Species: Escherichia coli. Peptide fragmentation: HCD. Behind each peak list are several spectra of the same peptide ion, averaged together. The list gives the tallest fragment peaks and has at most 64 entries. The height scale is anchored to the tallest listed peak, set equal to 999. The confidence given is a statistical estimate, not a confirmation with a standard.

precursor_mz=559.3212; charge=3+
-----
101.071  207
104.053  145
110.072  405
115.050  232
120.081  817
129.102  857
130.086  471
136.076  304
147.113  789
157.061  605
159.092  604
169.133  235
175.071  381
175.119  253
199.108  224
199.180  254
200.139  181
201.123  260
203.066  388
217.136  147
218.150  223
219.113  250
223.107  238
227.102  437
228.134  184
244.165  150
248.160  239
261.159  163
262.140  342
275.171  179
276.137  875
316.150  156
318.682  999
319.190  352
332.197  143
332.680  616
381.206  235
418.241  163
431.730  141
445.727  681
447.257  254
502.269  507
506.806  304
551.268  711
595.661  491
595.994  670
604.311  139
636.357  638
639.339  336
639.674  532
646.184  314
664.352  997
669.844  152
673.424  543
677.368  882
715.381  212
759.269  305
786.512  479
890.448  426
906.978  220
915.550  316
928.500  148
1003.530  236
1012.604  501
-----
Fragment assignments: 101.071 Q immonium, 110.072 H immonium, 129.102 y1-H2O, 130.086 y1-NH3, 147.113 y1, 199.108 internal PE-CO, 227.102 internal PE, 248.160 y2, 276.137 b4^2+, 332.680 b5^2+, 381.206 b6^2+, 445.727 b7^2+, 447.257 y4, 502.269 b8^2+, 506.806 y9^2+, 551.268 b4, 636.357 a5, 664.352 b5, 673.424 y6, 786.512 y7, 890.448 b7, 915.550 y8, 1003.530 b8, 1012.604 y9
Leading candidate: HREQLPELILQATK
Certainty: near certain
PTMs: none; Molecular formula: C74H126N22O22; Bond coverage: 8 of 13; Order not shown by the fragments: H1-Q4, Q11-A12